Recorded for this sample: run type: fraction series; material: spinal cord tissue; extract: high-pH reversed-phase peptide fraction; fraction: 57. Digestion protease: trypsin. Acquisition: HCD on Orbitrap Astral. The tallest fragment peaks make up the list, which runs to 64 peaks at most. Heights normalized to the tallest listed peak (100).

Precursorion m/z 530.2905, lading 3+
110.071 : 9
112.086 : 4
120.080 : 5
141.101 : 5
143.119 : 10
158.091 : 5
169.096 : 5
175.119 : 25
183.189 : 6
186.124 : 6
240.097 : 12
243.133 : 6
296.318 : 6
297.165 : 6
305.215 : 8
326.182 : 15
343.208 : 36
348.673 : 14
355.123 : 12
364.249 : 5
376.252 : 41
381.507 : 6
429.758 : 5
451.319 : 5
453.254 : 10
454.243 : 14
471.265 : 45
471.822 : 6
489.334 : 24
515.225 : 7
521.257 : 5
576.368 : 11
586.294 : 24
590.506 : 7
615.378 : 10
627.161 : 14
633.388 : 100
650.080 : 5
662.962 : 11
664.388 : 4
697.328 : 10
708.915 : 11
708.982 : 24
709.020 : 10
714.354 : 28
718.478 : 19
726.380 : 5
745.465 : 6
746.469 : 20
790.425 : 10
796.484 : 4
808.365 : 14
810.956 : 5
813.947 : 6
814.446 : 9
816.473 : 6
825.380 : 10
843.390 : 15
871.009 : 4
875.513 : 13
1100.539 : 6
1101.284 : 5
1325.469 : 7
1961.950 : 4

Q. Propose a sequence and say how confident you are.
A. {"(+304.21)-AISGLEQDQPAR": "99%"}

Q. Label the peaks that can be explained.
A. y1 at 175.119, y3 at 343.208, y4 at 471.265, y5 at 586.294, y6 at 714.354, y7 at 843.390, y10 at 1100.539, b1 at 376.252, b2 at 489.334, b3 at 576.368, b4 at 633.388, b5 at 746.469, b6 at 875.513, y1-NH3 at 158.091, y3-NH3 at 326.182, y4-H2O at 453.254, y4-NH3 at 454.243, y6-NH3 at 697.328, y6-H2O 2+ at 348.673, y7-H2O at 825.380, b4-H2O at 615.378, a5 at 718.478, internal-PA-CO at 141.101, internal-PA at 169.096, internal-LE at 243.133, imm(R-NH3) at 112.086, tag ion at 305.215

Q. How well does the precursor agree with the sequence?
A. With a calculated m/z of 530.2920, the error comes to -2.8 ppm.